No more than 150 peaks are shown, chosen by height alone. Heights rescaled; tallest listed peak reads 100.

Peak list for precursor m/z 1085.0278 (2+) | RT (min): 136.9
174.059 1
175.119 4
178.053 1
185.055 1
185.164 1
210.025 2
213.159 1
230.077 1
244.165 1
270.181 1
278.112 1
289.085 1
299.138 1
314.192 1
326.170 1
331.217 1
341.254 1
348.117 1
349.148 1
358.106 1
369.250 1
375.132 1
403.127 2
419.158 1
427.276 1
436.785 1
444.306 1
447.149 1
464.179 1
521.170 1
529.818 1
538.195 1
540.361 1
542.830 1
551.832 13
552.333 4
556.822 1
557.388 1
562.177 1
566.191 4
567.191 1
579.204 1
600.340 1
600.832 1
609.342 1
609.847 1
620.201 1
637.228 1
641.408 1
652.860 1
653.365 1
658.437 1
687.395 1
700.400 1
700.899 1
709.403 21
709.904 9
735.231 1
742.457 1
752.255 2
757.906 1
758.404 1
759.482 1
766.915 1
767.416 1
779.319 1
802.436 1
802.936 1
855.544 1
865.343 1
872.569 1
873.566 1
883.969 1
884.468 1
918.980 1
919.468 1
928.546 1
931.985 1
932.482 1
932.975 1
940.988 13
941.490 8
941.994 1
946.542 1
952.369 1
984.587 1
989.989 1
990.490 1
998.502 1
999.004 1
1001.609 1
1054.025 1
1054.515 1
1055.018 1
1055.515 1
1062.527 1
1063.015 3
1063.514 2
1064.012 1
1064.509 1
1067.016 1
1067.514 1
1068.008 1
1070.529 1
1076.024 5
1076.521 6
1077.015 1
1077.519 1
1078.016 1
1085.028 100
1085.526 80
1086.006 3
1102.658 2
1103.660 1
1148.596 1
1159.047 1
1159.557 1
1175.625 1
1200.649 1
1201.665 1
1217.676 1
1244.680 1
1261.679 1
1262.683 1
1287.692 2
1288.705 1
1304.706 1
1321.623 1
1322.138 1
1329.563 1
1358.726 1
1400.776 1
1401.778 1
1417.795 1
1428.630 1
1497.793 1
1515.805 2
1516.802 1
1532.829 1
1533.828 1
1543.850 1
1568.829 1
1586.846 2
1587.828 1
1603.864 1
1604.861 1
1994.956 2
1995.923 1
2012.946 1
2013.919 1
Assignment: (ac)-MDNYADLSDTELTTLLRR (99%)
PTMs: acetylation on the N-terminus | Calculated mass: 2168.0419 Da | Matched intensity: 90% | Backbone bonds with an ion: 17 of 17 | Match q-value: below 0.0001 | Protein: Emerin (EMD, P50402) | Residues: 1-18 | Taxon: Homo sapiens | Residues the ladder does not order: none
Marked peaks:
mz,ion
1085.028,precursor 2+
1085.526,precursor 2+ 13C
709.403,y12 2+
940.988,y16 2+
551.832,y9 2+
709.904,y12 2+ 13C
941.490,y16 2+ 13C
1076.521,precursor-H2O 2+ 13C
1076.024,precursor-H2O 2+
552.333,y9 2+ 13C
566.191,b4
175.119,y1
403.127,b3
1287.692,y11-NH3
1102.658,y9
1515.805,y13-NH3
1994.956,b17
1586.846,y14-NH3
752.255,b6
1077.015,precursor-H2O 2+ 13C2
230.077,int. DN
538.195,a4
932.482,y16-NH3 2+
742.457,y6-NH3
1288.705,y11-NH3 13C
637.228,b5
872.569,y7
998.502,y17 2+
1400.776,y12-NH3
1200.649,y10-NH3
766.915,y13 2+
700.400,y12-H2O 2+
174.059,b1
652.860,y11 2+
883.969,y15 2+
1304.706,y11
758.404,y13-NH3 2+
802.436,y14 2+
609.342,y10 2+
735.231,b6-NH3
1516.802,y13-NH3 13C
1103.660,y9 13C
567.191,b4 13C
865.343,b7
999.004,y17 2+ 13C
641.408,y5-NH3
855.544,y7-NH3
653.365,y11 2+ 13C
1532.829,y13
984.587,y8-NH3
884.468,y15 2+ 13C
289.085,b2
375.132,a3
931.985,y16-H2O 2+
540.361,y4-NH3
1603.864,y14
1217.676,y10
700.899,y12-H2O 2+ 13C
600.340,y10-H2O 2+
802.936,y14 2+ 13C
464.179,int. DNYA
767.416,y13 2+ 13C
989.989,y17-NH3 2+
620.201,b5-NH3
1401.778,y12-NH3 13C
990.490,y17-NH3 2+ 13C
1417.795,y12
952.369,b8
600.832,y10-NH3 2+
759.482,y6
873.566,y7 13C
1604.861,y14 13C
609.847,y10 2+ 13C
1077.519,precursor-H2O 2+ 13C3
314.192,y2-NH3
278.112,int. NY
1001.609,y8
941.994,y16 2+ 13C2
331.217,y2
757.906,y13-H2O 2+
557.388,y4
658.437,y5
444.306,y3
1533.828,y13 13C
427.276,y3-NH3
542.830,y9-H2O 2+
349.148,int. NYA

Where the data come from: Species in the dataset: Homo sapiens and Mus musculus. Digestion enzyme: trypsin. Spectrometer: Q Exactive.